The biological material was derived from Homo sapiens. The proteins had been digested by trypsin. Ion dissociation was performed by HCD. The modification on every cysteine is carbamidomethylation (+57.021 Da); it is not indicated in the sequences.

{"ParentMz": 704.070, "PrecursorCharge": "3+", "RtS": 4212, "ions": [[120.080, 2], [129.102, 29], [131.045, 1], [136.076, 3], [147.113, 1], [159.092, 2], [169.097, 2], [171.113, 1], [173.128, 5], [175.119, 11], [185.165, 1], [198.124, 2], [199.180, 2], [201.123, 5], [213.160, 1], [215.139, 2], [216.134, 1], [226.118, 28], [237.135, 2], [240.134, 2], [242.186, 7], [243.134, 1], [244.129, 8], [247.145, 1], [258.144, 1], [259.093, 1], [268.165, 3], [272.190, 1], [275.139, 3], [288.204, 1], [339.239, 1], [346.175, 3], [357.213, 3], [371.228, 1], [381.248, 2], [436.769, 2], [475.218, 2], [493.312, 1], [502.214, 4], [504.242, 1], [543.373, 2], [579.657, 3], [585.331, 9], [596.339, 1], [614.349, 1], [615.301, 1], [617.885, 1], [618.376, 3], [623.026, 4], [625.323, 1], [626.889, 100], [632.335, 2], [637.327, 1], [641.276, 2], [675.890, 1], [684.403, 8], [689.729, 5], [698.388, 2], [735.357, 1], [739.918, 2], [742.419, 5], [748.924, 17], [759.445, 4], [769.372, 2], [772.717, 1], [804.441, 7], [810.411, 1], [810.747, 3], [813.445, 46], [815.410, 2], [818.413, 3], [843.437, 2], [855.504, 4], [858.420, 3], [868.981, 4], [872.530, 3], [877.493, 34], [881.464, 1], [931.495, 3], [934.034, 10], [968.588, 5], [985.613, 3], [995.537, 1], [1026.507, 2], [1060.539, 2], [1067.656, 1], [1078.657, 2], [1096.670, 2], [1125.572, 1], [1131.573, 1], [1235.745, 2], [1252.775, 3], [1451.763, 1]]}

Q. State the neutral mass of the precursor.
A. 2109.188 Da; that is (m/z − 1.00728) times 3.

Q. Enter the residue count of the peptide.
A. It contains 18 residues.

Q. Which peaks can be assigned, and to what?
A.
m/z 175.12: y1
m/z 543.37: y4
m/z 272.19: y4++
m/z 759.45: y6
m/z 872.53: y7
m/z 436.77: y7++
m/z 985.61: y8
m/z 493.31: y8++
m/z 1252.78: y11
m/z 626.89: y11++
m/z 684.40: y12++
m/z 748.92: y13++
m/z 813.45: y14++
m/z 877.49: y15++
m/z 585.33: y15+++
m/z 934.03: y16++
m/z 623.03: y16+++
m/z 131.05: b1
m/z 244.13: b2
m/z 357.21: b3
m/z 614.35: b5
m/z 858.42: b7
m/z 1026.51: b9
m/z 1125.57: b10
m/z 742.42: y6-NH3
m/z 855.50: y7-NH3
m/z 968.59: y8-NH3
m/z 1067.66: y9-NH3
m/z 1235.75: y11-NH3
m/z 617.89: y11-H2O++
m/z 618.38: y11-NH3++
m/z 675.89: y12-NH3++
m/z 739.92: y13-H2O++
m/z 804.44: y14-H2O++
m/z 868.98: y15-NH3++
m/z 226.12: b2-H2O
m/z 596.34: b5-H2O
m/z 216.13: a2
m/z 698.39: p-NH3+++
m/z 169.10: internal PA
m/z 171.11: internal AV
m/z 173.13: internal IS-CO
m/z 185.17: internal VL-CO
m/z 201.12: internal IS
m/z 213.16: internal VL
m/z 240.13: internal KE-H2O
m/z 242.19: internal LK
m/z 258.14: internal KE
m/z 259.09: internal EE
m/z 268.17: internal PAV
m/z 371.23: internal LKE
m/z 381.25: internal PAVL
m/z 502.21: internal KEED

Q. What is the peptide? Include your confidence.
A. (+43.01)-SLLKEEDPAVLISEVLRR
Probability: 99%